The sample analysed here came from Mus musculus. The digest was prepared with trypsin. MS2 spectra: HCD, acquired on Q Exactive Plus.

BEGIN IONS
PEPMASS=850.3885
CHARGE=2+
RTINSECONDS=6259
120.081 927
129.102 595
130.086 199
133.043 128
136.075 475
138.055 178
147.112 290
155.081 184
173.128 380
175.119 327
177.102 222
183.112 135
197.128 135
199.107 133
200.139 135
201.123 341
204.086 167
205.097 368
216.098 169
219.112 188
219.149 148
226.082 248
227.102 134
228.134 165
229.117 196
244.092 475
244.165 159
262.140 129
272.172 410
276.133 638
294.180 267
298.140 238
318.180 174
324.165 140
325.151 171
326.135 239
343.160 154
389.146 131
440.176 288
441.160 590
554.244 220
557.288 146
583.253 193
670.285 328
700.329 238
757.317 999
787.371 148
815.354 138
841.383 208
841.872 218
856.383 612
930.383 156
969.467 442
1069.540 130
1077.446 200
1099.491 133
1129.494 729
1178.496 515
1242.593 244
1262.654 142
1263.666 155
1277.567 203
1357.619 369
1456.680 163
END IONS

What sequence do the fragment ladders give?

Neutral mass 1698.762 Da (precursor m/z 850.3885, 2+).

The y-ion series, read from the C-terminus, with a start of 19.018 (water plus a proton):
y1 147.112: +128.094 = K
y2 294.180: +147.068 = F
y4 583.253: +289.073 = a gap that may be C(+57.02) + E (this step gives no order)
y5 670.285: +87.032 = S
y6 757.317: +87.032 = S
y7 856.383: +99.066 = V
y8 969.467: +113.084 = L/I
y9 1129.494: +160.027 = C(+57.02)
y10 1242.593: +113.099 = L/I
y11 1357.619: +115.026 = D
y12 1456.680: +99.061 = V
Subtracting the last y ion from MH+: 243.09 = a gap that may be D + Q, or E + N, or G + W (this step gives no order)

Starting from a proton (1.007), the b series reads from the N-terminus:
b2 244.092: +243.085 = a gap that may be D + Q, or E + N, or G + W (this step gives no order)
b3 343.160: +99.068 = V

So far the sequence reads [243.085 Da]VDLC[+57.0215]LVSS[289.073 Da]FK, with masses in place of the unread parts. I and L are not distinguished.

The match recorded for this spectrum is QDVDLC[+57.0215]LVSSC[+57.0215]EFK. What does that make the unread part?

243.085 Da is QD, whose residues add up to 243.086.
289.073 Da is C[+57.0215]E, whose residues add up to 289.073.
The whole peptide comes to 1698.759 Da, against 1698.762 measured.

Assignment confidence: almost certain
Matched peaks: 757.317 y6, 120.081 imm(F), 1129.494 y9, 856.383 y7, 129.102 y1-H2O, 441.160 b4-NH3, 244.092 b2, 969.467 y8, 1357.619 y11, 201.123 int(DL-CO), 670.285 y5, 147.112 y1, 440.176 b4-H2O, 294.180 y2, 226.082 b2-H2O, 1242.593 y10, 326.135 b3-NH3, 554.244 b5-NH3, 841.872 precursor-NH3++, 841.383 precursor-H2O++, 130.086 y1-NH3, 229.117 int(DL), 583.253 y4, 325.151 b3-H2O, 216.098 a2, 1456.680 y12, 343.160 b3, 389.146 int(DLC[+57.0215]), 133.043 imm(C(cam))